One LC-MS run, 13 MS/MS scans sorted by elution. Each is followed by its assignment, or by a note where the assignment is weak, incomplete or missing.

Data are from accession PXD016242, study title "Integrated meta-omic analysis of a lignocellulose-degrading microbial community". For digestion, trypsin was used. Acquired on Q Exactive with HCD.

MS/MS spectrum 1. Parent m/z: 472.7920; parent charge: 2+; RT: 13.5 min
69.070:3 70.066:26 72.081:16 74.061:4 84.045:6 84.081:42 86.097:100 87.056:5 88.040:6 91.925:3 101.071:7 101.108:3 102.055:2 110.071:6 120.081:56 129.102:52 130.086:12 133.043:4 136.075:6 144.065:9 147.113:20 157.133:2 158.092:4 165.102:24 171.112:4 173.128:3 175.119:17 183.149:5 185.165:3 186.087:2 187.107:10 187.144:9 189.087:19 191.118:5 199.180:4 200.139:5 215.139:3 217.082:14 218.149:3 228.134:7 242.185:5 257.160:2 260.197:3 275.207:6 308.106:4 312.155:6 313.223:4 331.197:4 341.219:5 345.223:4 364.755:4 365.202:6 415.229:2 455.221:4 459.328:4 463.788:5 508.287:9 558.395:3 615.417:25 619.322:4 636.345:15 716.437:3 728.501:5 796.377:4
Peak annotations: y1 = 147.113, y2 = 275.207, y4 = 459.328, y5 = 558.395, y6 = 615.417, y7 = 728.501, y7++ = 364.755, b2 = 217.082, y1-H2O = 129.102, y1-NH3 = 130.086, b3-H2O = 312.155, a1 = 88.040, a2 = 189.087, parent-H2O++ = 463.788, int. GVA = 228.134, int. ALK = 313.223, int. IGVA = 341.219, immonium V = 72.081, immonium T = 74.061, immonium K-NH3 = 84.081, immonium L/I = 86.097, immonium K = 101.108
Peptide call: DTIGVALKK (firm, 99%)
Precursor error: -0.8 ppm
Backbone bonds with an ion: 6 of 8
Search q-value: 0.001
Source protein: Spermidine/putrescine transport system substarte-binding protein PotD (potD, L7VN97)
Protein's organism: Thermoclostridium stercorarium
Order not shown by the fragments: D1-T2, A6-L7
Probable co-eluting peptide: FC(cam)QYAVR (2+, m/z 472.23): y1 = 175.119, b2 = 308.106, y3 = 345.223, y4 = 508.287, y5 = 636.345, y6 = 796.377

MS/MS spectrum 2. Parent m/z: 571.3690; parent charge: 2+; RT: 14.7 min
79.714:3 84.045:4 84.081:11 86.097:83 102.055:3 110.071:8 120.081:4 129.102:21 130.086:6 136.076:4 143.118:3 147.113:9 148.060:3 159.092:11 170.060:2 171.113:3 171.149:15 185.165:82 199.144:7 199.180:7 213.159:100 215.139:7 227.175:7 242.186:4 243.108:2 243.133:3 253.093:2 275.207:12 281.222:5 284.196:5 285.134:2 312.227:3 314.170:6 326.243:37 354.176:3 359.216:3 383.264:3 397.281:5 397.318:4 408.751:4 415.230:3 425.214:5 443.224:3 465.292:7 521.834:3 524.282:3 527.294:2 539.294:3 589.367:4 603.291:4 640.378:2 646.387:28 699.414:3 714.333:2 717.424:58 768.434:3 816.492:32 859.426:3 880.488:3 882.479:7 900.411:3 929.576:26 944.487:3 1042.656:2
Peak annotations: y1 = 147.113, y2 = 275.207, y6 = 589.367, y7 = 646.387, y8 = 717.424, y8++ = 359.216, y9 = 816.492, y9++ = 408.751, y10 = 929.576, y10++ = 465.292, y11 = 1042.656, y11++ = 521.834, b2 = 213.159, b3 = 326.243, y1-H2O = 129.102, y1-NH3 = 130.086, y8-H2O = 699.414, a2 = 185.165, int. VA-CO = 143.118, int. VA = 171.113, int. LL-CO = 199.180, int. LL = 227.175, int. IK = 242.186, int. AGGG = 243.108, int. LVA = 284.196, int. LLVA = 397.281, immonium K-NH3 = 84.081, immonium L/I = 86.097
Peptide call: VLLVAGGGSIKK (firm, 99%)
Precursor error: +0.4 ppm
Backbone bonds with an ion: 8 of 11
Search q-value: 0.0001
Source protein: NADH-dependent butanol dehydrogenase a (Bdh i) (COPRO5265_1098, B5Y9G2)
Protein's organism: Coprothermobacter proteolyticus
Order not shown by the fragments: G7-I10

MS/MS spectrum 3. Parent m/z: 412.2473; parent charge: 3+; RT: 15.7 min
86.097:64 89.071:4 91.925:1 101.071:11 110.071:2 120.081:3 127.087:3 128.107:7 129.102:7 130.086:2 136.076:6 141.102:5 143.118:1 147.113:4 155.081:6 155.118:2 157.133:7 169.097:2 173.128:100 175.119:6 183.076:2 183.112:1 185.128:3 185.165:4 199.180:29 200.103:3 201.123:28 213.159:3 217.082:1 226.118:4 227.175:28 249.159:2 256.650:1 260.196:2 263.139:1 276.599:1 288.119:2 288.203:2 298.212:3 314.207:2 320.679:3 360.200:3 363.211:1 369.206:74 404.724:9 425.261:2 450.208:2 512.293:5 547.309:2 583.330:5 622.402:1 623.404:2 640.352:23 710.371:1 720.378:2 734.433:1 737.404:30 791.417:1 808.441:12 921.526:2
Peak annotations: y1 = 175.119, y2 = 288.203, y3 = 425.261, y4 = 512.293, y4++ = 256.650, y5 = 583.330, y6 = 640.352, y6++ = 320.679, y7 = 737.404, y7++ = 369.206, y8 = 808.441, y8++ = 404.724, y9 = 921.526, b2 = 201.123, b3 = 314.207, y7-NH3 = 720.378, y7-H2O++ = 360.200, y8-NH3 = 791.417, b2-H2O = 183.112, a2 = 173.128, int. PG-CO = 127.087, int. AP-CO = 141.102, int. PG = 155.081, int. LA-CO = 157.133, int. AP = 169.097, int. LA = 185.128, int. VI-CO = 185.165, int. IL-CO = 199.180, int. VI = 213.159, int. APG = 226.118, int. IL = 227.175, int. ILA = 298.212, int. PGASH = 450.208, immonium L/I = 86.097, immonium H = 110.071
Peptide call: TVILAPGASHIR (firm, 99%)
Precursor error: +0.6 ppm
Backbone bonds with an ion: 10 of 11
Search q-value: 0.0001
Source protein: Thioredoxin reductase (trxB1, B5Y741)
Protein's organism: Coprothermobacter proteolyticus
Order not shown by the fragments: T1-V2

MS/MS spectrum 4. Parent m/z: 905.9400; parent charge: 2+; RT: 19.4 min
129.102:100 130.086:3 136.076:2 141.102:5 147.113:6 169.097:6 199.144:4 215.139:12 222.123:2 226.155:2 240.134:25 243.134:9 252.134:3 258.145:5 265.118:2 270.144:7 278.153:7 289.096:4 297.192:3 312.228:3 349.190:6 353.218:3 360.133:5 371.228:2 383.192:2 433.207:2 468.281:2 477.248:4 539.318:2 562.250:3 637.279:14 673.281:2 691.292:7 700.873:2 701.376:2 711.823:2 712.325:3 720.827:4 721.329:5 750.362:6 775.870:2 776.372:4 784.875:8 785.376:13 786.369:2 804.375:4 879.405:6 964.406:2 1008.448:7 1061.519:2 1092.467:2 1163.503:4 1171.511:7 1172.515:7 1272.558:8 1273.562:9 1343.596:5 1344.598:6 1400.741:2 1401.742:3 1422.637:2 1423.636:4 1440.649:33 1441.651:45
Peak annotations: y1 = 147.113, y2 = 278.153, y3 = 349.190, y4 = 477.248, y5 = 637.279, y6 = 750.362, y7 = 879.405, y8 = 1008.448, y9 = 1171.511, y10 = 1272.558, y11 = 1343.596, y12 = 1440.649, y12++ = 720.827, y13++ = 784.875, b2 = 243.134, b3 = 371.228, b4 = 468.281, b5 = 539.318, b9 = 1061.519, y1-H2O = 129.102, y1-NH3 = 130.086, y12-H2O = 1422.637, y12-H2O++ = 711.823, y13-H2O++ = 775.870, b3-H2O = 353.218, a2 = 215.139, int. PAT-H2O = 252.134, int. PAT = 270.144, int. KPA = 297.192, int. C(cam)QA = 360.133, int. PATY = 433.207, int. PATYE = 562.250, int. PATYEE = 691.292, immonium Y = 136.076, y12-H2O++ isotope = 712.325, y12++ isotope = 721.329, y13++ isotope = 785.376, y9 isotope = 1172.515, y10 isotope = 1273.562, y11 isotope = 1344.598, y12 isotope = 1441.651
Peptide call: LEKPATYEEIC(cam)QAMK (firm, 99%)
Precursor error: +0.7 ppm
Backbone bonds with an ion: 13 of 14
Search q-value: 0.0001
Source protein: Glyceraldehyde-3-phosphate dehydrogenase (gapA, L7VQV2)
Protein's organism: Thermoclostridium stercorarium
Order not shown by the fragments: L1-E2

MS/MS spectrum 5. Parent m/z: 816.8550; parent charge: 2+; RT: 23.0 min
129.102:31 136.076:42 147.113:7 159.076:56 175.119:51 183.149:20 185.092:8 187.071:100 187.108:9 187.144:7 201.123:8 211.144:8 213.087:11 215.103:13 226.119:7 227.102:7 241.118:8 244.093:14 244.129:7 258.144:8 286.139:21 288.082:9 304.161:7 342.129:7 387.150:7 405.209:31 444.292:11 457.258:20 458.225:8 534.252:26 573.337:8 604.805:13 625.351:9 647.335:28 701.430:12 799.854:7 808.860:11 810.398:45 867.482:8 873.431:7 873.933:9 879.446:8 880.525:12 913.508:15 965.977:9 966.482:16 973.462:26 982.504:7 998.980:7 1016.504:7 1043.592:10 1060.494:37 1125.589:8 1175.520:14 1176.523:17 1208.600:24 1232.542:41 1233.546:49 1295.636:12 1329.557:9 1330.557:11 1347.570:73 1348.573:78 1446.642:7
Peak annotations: y1 = 175.119, y2 = 304.161, y3 = 405.209, y4 = 534.252, y5 = 647.335, y6 = 810.398, y7 = 973.462, y8 = 1060.494, y9 = 1175.520, y10 = 1232.542, y11 = 1347.570, y12 = 1446.642, b2 = 187.071, b3 = 286.139, b12 = 1329.557, a2 = 159.076, a3 = 258.144, int. VD-CO = 187.108, int. VD = 215.103, int. DGD = 288.082, int. VDGD = 387.150, immonium Y = 136.076, y9 isotope = 1176.523, y10 isotope = 1233.546, b12 isotope = 1330.557, y11 isotope = 1348.573
Peptide call: DAVDGDSYYLETER (firm, 99%)
Precursor error: +0.2 ppm
Backbone bonds with an ion: 12 of 13
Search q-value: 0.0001
Source protein: 5-amino-6-(D-ribitylamino)uracil--L-tyrosine 4-hydroxyphenyl transferase (cofH, A0A7J4MXM3)
Protein's organism: Methanothermobacter thermautotrophicus
Order not shown by the fragments: D1-A2

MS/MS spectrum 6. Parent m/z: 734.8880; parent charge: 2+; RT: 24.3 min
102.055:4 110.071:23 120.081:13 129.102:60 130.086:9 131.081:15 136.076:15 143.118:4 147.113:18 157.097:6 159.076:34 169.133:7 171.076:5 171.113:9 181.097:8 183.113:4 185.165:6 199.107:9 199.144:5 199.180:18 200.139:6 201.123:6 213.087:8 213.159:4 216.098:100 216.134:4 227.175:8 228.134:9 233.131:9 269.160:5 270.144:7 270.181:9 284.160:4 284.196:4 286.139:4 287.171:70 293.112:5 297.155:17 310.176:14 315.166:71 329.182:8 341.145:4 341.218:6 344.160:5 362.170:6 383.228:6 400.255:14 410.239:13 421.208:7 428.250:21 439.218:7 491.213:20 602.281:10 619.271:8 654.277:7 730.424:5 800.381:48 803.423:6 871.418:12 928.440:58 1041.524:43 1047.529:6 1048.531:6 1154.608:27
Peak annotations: y1 = 147.113, y2 = 310.176, y3 = 439.218, y4 = 602.281, y6 = 800.381, y7 = 871.418, y8 = 928.440, y9 = 1041.524, y10 = 1154.608, b2 = 159.076, b3 = 216.098, b4 = 315.166, b5 = 428.250, y1-H2O = 129.102, y1-NH3 = 130.086, y3-H2O = 421.208, b4-H2O = 297.155, b5-H2O = 410.239, a2 = 131.081, a4 = 287.171, a5 = 400.255, int. IG-CO = 143.118, int. GV = 157.097, int. IG = 171.113, int. PT-H2O = 181.097, int. VI-CO = 185.165, int. PT = 199.107, int. II-CO = 199.180, int. VI = 213.159, int. II = 227.175, int. AGV = 228.134, int. APT = 270.144, int. GVI = 270.181, int. IIG = 284.196, int. YE = 293.112, int. AGVI = 341.218, int. PTY-H2O = 344.160, int. PTY = 362.170, int. PTYE = 491.213, int. PTYEY = 654.277, immonium E = 102.055, immonium Y = 136.076
Peptide call: SAGVIIGAPTYEYK (firm, 99%)
Precursor error: +0.3 ppm
Backbone bonds with an ion: 11 of 13
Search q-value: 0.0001
Source protein: Beta-lactamase domain protein (Cthe_1485, A3DFI5)
Protein's organism: Acetivibrio thermocellus
Order not shown by the fragments: S1-A2, P9-T10

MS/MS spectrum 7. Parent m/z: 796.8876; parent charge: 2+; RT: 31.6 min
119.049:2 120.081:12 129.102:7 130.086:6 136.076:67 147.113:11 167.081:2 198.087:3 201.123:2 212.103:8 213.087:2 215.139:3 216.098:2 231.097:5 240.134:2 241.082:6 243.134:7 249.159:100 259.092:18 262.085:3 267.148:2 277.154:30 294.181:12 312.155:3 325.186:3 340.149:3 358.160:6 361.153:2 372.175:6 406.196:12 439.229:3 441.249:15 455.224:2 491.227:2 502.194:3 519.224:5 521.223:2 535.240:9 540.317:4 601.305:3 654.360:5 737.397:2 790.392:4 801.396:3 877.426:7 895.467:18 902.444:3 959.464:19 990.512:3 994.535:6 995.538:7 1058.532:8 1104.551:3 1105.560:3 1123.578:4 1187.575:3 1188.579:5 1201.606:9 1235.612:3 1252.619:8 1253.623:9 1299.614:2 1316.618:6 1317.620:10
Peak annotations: y1 = 147.113, y2 = 294.181, y3 = 441.249, y4 = 540.317, y5 = 654.360, y6 = 801.396, y7 = 902.444, y8 = 959.464, y9 = 1058.532, y10 = 1187.575, y11 = 1316.618, b2 = 277.154, b3 = 406.196, b4 = 535.240, y1-H2O = 129.102, y1-NH3 = 130.086, y6-CH4SO = 737.397, y8-CH4SO = 895.467, y9-CH4SO = 994.535, y10-CH4SO = 1123.578, y11-CH4SO = 1252.619, a2 = 249.159, int. IE-CO = 215.139, int. EE-CO = 231.097, int. EE-H2O = 241.082, int. IE = 243.134, int. EE = 259.092, int. M(ox)N = 262.085, int. EEV-H2O = 340.149, int. EEV = 358.160, int. M(ox)NV = 361.153, int. IEE = 372.175, immonium F = 120.081, immonium Y = 136.076, y9-CH4SO isotope = 995.538, y11-CH4SO isotope = 1253.623, y11 isotope = 1317.620
Peptide call: YIEEVGTM(ox)NVFFK (firm, 99%)
Precursor error: +0.9 ppm
Backbone bonds with an ion: 11 of 12
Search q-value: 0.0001
Source protein: Branched-chain-amino-acid aminotransferase (Cthe_0856, A3DDR1)
Protein's organism: Acetivibrio thermocellus
Order not shown by the fragments: Y1-I2

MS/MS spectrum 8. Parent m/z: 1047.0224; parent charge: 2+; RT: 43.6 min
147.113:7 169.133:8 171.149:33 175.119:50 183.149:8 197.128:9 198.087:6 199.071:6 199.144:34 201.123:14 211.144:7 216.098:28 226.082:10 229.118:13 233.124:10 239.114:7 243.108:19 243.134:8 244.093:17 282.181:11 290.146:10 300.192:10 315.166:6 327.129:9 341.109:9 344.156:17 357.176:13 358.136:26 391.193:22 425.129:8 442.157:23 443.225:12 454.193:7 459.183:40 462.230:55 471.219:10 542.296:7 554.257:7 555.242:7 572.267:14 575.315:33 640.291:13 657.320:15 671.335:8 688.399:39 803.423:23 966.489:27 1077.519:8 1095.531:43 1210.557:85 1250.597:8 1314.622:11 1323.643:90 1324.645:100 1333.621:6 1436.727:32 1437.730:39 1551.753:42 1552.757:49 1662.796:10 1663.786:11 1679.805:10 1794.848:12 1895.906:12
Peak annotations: y1 = 175.119, y2 = 290.146, y3 = 391.193, y4 = 462.230, y5 = 575.315, y6 = 688.399, y7 = 803.423, y8 = 966.489, y9 = 1095.531, y10 = 1210.557, y11 = 1323.643, y12 = 1436.727, y13 = 1551.753, y14 = 1679.805, b2 = 199.144, b3 = 300.192, b5 = 542.296, b6 = 657.320, y9-H2O = 1077.519, y14-NH3 = 1662.796, b3-H2O = 282.181, b6-NH3 = 640.291, a2 = 171.149, int. TN-H2O = 198.087, int. VT = 201.123, int. TN = 216.098, int. DI = 229.118, int. NQ = 243.108, int. QD = 244.093, int. VTN = 315.166, int. TNQ = 344.156, int. QDI = 357.176, int. NQD = 358.136, int. VTNQ = 443.225, int. TNQD = 459.183, int. NQDI = 471.219, y11 isotope = 1324.645, y12 isotope = 1437.730, y13 isotope = 1552.757, y14-NH3 isotope = 1663.786
Peptide call: VVTNQDIIDEYDIIATDR (firm, 99%)
Precursor error: -1.0 ppm
Backbone bonds with an ion: 16 of 17
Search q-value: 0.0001
Source protein: Beta-ketoacyl-acyl-carrier-protein synthase I (Cthe_0132, A3DBP4)
Protein's organism: Acetivibrio thermocellus
Order not shown by the fragments: none

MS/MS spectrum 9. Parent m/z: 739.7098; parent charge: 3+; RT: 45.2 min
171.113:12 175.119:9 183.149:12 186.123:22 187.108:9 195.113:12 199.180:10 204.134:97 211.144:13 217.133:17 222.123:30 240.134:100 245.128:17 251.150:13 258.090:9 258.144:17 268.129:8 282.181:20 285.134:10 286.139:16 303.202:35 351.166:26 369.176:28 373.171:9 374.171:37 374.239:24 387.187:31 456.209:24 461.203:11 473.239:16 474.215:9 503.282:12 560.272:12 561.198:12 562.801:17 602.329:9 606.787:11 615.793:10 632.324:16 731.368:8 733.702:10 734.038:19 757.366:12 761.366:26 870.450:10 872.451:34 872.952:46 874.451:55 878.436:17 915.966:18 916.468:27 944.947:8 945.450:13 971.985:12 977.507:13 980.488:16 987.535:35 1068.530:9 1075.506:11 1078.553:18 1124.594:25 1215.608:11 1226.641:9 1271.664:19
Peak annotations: y2 = 204.134, y3 = 303.202, y4 = 374.239, y5 = 503.282, y6 = 632.324, y7 = 761.366, y8 = 874.451, y9 = 987.535, y10 = 1124.594, y10++ = 562.801, y11 = 1271.664, y15++ = 872.451, y16++ = 915.966, y17++ = 980.488, b2 = 258.144, b3 = 387.187, b4 = 474.215, b5++ = 286.139, b10++ = 615.793, y2-H2O = 186.123, y2-NH3 = 187.108, b2-H2O = 240.134, b3-H2O = 369.176, b4-H2O = 456.209, b9-H2O = 1075.506, b10-H2O++ = 606.787, parent-H2O+++ = 733.702, parent-NH3+++ = 734.038, int. AV = 171.113, int. PF-CO = 217.133, int. PF = 245.128, int. HI = 251.150, int. FH = 285.134, int. PFE = 374.171, int. ESPF = 461.203, int. PFEV = 473.239, int. PFEVFH = 757.366, y15++ isotope = 872.952, y16++ isotope = 916.468
Peptide call: EKESPFEVFHIIEEEAVGK (firm, 99%)
Precursor error: +3.4 ppm
Backbone bonds with an ion: 14 of 18
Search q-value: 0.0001
Source protein: Metal dependent phosphohydrolase (Cthe_0898, A3DDV3)
Protein's organism: Acetivibrio thermocellus
Order not shown by the fragments: E1-K2, F6-V8, G18-K19

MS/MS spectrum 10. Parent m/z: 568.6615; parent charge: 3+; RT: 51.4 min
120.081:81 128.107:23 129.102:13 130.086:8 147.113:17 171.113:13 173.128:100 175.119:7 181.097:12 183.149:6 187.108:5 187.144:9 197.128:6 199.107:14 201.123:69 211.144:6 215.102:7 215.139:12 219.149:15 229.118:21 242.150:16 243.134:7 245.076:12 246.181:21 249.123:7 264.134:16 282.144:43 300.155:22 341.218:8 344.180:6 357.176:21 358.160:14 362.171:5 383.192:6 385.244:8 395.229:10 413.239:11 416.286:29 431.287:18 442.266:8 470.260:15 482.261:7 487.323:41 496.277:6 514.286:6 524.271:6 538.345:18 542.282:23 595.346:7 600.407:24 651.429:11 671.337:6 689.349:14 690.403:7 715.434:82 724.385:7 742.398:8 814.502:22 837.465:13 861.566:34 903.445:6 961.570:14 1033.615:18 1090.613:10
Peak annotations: y1 = 175.119, y4 = 538.345, y5 = 651.429, y7 = 861.566, y7++ = 431.287, y9 = 1033.615, b2 = 201.123, a2 = 173.128, int. EIG-H2O = 282.144, int. EIG = 300.155, int. IDE = 358.160, int. IGDP = 383.192
Peptide call: TVIDEIGDPLIHLLR (tentative, 45%); alternatively TVIDEIGDPLIHIIR (tentative, 45%)
I/L variants: identical fragment masses.

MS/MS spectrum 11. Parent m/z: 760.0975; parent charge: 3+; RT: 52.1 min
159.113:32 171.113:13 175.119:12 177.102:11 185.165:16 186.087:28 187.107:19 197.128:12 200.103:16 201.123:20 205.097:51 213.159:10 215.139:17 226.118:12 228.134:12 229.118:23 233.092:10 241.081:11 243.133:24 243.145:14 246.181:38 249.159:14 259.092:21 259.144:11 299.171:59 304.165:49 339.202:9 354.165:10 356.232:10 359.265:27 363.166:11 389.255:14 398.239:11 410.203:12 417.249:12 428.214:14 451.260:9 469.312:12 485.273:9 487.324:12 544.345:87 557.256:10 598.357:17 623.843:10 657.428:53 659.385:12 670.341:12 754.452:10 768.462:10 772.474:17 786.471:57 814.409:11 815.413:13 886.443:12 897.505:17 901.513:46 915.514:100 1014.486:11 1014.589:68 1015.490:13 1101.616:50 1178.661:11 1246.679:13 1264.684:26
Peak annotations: y2 = 246.181, y3 = 359.265, y4 = 487.324, y5 = 544.345, y6 = 657.428, y7 = 786.471, y8 = 915.514, y10 = 1101.616, b2 = 205.097, b3 = 304.165, b4 = 417.249, b6 = 659.385, b7 = 772.474, b8 = 901.513, b8++ = 451.260, b9 = 1014.589, b11 = 1264.684, y4-H2O = 469.312, y7-H2O = 768.462, y8-H2O = 897.505, b7-H2O = 754.452, b11-H2O = 1246.679, b11-H2O++ = 623.843, a2 = 177.102, a4 = 389.255, int. SV-CO = 159.113, int. LG = 171.113, int. VI-CO = 185.165, int. GQ = 186.087, int. SV = 187.107, int. VE-CO = 201.123, int. VI = 213.159, int. LE-CO = 215.139, int. IN = 228.134, int. VE = 229.118, int. EE-H2O = 241.081, int. LE = 243.133, int. NK = 243.145, int. EE = 259.092, int. LGQ = 299.171, int. INK = 356.232, int. GQIV = 398.239, int. ELGQ = 428.214, int. NKLE = 485.273
Peptide call: FGVINKLELYSVEELGQIVK (firm, 99%)
Precursor error: +3.8 ppm
Backbone bonds with an ion: 16 of 19
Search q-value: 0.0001
Source protein: Holliday junction branch migration complex subunit RuvB (ruvB, A3DBU4)
Protein's organism: Acetivibrio thermocellus
Order not shown by the fragments: F1-G2, N5-K6, V19-K20

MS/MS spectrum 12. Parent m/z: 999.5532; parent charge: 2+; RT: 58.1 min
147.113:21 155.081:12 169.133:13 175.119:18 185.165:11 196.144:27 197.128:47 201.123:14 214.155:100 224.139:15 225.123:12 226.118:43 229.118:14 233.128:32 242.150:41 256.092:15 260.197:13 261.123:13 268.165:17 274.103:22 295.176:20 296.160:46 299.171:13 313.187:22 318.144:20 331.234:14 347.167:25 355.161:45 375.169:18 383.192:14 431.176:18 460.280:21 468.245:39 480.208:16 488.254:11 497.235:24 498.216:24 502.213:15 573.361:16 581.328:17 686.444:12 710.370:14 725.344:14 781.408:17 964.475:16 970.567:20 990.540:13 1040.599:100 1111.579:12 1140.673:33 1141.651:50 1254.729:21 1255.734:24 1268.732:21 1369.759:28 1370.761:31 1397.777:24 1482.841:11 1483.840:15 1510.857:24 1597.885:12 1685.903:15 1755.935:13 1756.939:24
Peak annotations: y1 = 175.119, y3 = 347.167, y9 = 970.567, y11 = 1140.673, y12 = 1268.732, y13 = 1397.777, y14 = 1510.857, b4 = 375.169, b5 = 488.254, b2-H2O = 155.081, b3-H2O = 226.118
Peptide call: ATAMILEQGIANIILVGDR (good, 90%)
Precursor error: -3.1 ppm
Backbone bonds with an ion: 8 of 18
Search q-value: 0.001
Source protein: Phosphate acetyltransferase (pta, L7VJK4)
Protein's organism: Thermoclostridium stercorarium
Order not shown by the fragments: A1-M4, G9-I10, A11-V16, G17-D18
Probable co-eluting peptide: QIASDLDLTPQEIIEALK (2+, m/z 999.04): y1 = 147.113, b2 = 242.150, y2 = 260.197, b3 = 313.187, y3 = 331.234, y4 = 460.280, y5 = 573.361, y6 = 686.444, y9 = 1040.599, y10 = 1141.651, y11 = 1254.729, y12 = 1369.759, y13 = 1482.841, y16 = 1755.935

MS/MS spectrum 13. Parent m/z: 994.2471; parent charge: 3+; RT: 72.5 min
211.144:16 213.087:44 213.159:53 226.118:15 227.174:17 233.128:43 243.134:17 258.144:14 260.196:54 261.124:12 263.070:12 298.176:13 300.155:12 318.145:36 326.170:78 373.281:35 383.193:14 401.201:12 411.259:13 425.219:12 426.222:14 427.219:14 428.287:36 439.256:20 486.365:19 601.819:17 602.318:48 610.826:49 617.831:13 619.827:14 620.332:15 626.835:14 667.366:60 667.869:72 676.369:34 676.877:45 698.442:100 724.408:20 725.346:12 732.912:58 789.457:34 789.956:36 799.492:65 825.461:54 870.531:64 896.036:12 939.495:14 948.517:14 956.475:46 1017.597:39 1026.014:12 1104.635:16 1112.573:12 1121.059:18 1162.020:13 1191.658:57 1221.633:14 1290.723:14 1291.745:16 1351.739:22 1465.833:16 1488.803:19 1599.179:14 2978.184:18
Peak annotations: y2 = 260.196, y3 = 373.281, y4 = 486.365, y6 = 698.442, y7 = 799.492, y8 = 870.531, y9 = 1017.597, y10 = 1104.635, y11 = 1191.658, y12 = 1290.723, b2 = 213.159, b7 = 825.461, b11++ = 619.827, b12 = 1351.739, b12++ = 676.369, b13++ = 732.912, b14++ = 789.457, b11-NH3 = 1221.633, b11-H2O++ = 610.826, b12-H2O++ = 667.366, b13-NH3++ = 724.408, int. LP = 211.144, int. PD = 213.087, int. PQ = 226.118, int. LL = 227.174, int. PDL = 326.170, int. TPDL = 427.219, int. PDLI = 439.256, b11++ isotope = 620.332, b12-H2O++ isotope = 667.869, b12++ isotope = 676.877, b14++ isotope = 789.956
Peptide call: LVTNFHLPQTSLLLLVSSFATPDLILK (firm, 99%)
Precursor error: +4.9 ppm
Backbone bonds with an ion: 16 of 26
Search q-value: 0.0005
Source protein: S-adenosylmethionine:tRNA ribosyltransferase-isomerase (queA, B5Y8Y4)
Protein's organism: Coprothermobacter proteolyticus
Order not shown by the fragments: L1-V2, T3-L7, P8-S11, P22-D23, L26-K27